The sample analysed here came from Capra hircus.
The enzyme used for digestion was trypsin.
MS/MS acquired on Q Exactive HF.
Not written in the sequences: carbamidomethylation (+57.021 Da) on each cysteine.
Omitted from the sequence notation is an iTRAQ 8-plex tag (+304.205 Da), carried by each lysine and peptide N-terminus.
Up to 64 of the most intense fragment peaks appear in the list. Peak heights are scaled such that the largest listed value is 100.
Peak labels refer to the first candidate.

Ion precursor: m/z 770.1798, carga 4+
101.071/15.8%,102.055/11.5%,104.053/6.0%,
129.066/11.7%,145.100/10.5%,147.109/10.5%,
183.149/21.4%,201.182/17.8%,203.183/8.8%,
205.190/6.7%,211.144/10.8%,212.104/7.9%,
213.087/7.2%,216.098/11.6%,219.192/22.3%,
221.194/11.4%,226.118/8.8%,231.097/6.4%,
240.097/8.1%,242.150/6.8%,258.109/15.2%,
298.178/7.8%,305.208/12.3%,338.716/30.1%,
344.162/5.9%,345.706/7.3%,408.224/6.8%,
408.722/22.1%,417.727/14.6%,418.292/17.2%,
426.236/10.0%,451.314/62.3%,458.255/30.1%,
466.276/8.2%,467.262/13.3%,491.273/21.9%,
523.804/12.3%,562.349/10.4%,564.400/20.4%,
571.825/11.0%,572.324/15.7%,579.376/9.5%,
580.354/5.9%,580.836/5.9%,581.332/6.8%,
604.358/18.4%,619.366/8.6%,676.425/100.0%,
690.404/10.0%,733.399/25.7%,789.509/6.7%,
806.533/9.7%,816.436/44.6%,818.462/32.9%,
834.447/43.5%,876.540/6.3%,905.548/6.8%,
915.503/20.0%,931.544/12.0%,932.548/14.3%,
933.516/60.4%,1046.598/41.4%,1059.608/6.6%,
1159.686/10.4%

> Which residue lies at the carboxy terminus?
K (lysine).

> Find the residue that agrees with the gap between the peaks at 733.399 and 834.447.
The observed gap, 101.048, agrees with the residue mass of threonine (T), 101.048.

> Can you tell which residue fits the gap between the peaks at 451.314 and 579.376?
The residue mass of glutamine (Q) is 128.059, which matches the gap of 128.062.

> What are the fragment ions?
{"101.07": "imm. Q", "102.06": "imm. E", "104.05": "imm. M", "129.07": "int. GA", "183.15": "int. PI-CO", "211.14": "int. PI", "213.09": "int. ET-H2O", "216.10": "int. SQ", "226.12": "int. QP", "231.10": "int. ET", "240.10": "int. EQ-H2O", "242.15": "int. LGA", "258.11": "int. EQ", "305.21": "intact tag", "338.72": "y3^2+", "426.24": "int. QPIS", "451.31": "y1", "491.27": "b2", "562.35": "y2-NH3", "579.38": "y2", "604.36": "b3", "676.43": "y3", "733.40": "b4", "789.51": "y4", "816.44": "b5-H2O", "834.45": "b5", "876.54": "y5", "915.50": "b6-H2O", "933.52": "b6", "1046.60": "b7", "1159.69": "b8"}

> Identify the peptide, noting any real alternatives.
GELETVLLGAEQPISQMTSLPQK (prob. 99%)
Likely also present: ISNAQLQTELVEILK/3 at m/z 769.79, with y2 564.40, b3 619.37, b4 690.40, b5 818.46, b6 931.54, b7 1059.61